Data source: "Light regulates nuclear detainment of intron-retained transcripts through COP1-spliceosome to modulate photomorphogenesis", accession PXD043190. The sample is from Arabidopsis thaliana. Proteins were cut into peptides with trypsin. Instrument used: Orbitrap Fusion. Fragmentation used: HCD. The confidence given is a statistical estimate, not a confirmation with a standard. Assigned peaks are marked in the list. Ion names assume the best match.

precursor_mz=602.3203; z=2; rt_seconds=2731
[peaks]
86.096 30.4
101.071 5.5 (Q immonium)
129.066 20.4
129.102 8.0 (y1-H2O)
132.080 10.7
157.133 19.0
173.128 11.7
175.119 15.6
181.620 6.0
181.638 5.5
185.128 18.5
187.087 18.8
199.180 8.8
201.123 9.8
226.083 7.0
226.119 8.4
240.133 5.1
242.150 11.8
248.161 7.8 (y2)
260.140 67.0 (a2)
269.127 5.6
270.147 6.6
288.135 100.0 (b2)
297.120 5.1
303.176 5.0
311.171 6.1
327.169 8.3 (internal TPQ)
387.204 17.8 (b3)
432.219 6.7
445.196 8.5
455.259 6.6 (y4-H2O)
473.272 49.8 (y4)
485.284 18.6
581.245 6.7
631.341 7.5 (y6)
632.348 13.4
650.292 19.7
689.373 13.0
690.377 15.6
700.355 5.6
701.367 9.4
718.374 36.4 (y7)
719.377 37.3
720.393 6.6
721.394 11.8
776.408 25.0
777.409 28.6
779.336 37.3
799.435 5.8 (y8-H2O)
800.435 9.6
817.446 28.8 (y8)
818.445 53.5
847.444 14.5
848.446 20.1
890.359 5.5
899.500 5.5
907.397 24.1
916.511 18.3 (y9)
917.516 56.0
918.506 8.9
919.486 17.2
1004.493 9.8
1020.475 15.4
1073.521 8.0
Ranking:
* TWVVSGTPQTK (prob. 0.99)
Elemental formula: C54H86N14O17 | Theoretical neutral mass: 1202.6295 Da | Mass error: -2.9 ppm | Backbone bonds with an ion: 6 of 10 | Organism: Arabidopsis thaliana | Precursor neutral mass: 1202.626 Da | Specificity: one end was not made by the enzyme | Stretches of unproven order: T1-W2, G6-T7, P8-Q9, T10-K11